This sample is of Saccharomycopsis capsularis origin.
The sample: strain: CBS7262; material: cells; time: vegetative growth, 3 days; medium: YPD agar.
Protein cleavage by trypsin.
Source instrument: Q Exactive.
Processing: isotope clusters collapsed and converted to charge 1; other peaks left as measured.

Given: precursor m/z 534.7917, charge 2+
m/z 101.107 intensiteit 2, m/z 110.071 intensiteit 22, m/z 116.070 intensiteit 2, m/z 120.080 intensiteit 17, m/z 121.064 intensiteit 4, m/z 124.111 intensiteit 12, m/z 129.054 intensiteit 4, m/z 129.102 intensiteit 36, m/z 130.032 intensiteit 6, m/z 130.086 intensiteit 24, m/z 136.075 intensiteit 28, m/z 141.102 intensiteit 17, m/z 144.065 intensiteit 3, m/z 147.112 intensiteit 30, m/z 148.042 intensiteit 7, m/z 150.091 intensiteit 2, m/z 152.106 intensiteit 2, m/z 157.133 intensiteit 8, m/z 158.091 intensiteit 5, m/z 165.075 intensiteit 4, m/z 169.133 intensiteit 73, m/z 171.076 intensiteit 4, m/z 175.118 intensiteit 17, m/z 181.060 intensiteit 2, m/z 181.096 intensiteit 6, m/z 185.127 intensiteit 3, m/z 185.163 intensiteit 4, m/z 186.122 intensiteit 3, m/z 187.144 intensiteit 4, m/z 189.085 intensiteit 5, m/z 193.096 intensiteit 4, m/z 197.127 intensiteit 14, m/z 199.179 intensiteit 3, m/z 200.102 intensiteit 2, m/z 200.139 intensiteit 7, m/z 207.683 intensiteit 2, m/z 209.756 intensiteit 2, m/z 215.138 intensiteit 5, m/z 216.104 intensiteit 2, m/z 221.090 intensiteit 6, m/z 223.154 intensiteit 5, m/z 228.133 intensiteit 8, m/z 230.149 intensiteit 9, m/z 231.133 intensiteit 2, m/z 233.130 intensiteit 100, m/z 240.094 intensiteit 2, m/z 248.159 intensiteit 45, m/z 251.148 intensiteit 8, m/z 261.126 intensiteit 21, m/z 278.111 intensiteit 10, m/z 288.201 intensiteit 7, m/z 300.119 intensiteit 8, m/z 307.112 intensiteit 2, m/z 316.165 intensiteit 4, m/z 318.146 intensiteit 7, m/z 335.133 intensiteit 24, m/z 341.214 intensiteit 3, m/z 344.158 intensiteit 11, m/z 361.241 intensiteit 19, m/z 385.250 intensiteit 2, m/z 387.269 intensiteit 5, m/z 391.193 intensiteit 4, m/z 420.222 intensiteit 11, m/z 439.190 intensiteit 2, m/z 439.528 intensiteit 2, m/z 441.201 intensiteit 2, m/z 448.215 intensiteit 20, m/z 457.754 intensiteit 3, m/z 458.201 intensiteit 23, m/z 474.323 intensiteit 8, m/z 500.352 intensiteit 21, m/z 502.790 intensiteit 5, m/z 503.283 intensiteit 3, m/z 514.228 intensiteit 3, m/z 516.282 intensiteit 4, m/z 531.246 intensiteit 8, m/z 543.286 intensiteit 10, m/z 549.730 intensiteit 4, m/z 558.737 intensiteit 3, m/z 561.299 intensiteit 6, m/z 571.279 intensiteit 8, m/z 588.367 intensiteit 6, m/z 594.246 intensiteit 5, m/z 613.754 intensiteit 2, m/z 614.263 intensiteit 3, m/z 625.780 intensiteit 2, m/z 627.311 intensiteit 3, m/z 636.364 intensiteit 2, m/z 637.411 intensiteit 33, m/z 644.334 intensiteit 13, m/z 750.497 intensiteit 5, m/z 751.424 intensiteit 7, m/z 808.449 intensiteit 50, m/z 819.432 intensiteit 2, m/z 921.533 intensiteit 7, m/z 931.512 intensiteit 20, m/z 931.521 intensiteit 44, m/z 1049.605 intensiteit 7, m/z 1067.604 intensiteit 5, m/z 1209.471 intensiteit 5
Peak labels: y1 +K (147.112) | y2 +T (248.159) | y3 +I (361.241) | y4 +I (474.323) | y5 +N (588.367) | y6 +Y (751.424) | y7 +G (808.449) | y8 +L (921.533) | b2 +M(ox)L (261.126) | b3 +G (318.146) | y1-H2O (129.102) | y1-NH3 (130.086) | y2-H2O (230.149) | y2-NH3 (231.133) | b2-CH4SO (197.127) | b6-CH4SO (644.334) | a2 (233.130) | precursor-CH4SO++ (502.790) | int GYN (335.133) | int NII (341.214) | int YNI (391.193) | int LGYN (448.215) | imm K (101.107) | imm Y (136.075)
Best match: M(ox)LGYNIITK - firm
Modified residues: oxidation on M1
Molecular formula: C48H81N11O14S
Calculated monoisotopic mass: 1067.5685 Da
Precursor mass error: +0.3 ppm
Backbone bonds with an ion: 8 of 8
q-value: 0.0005
Observed mass: 1067.569 Da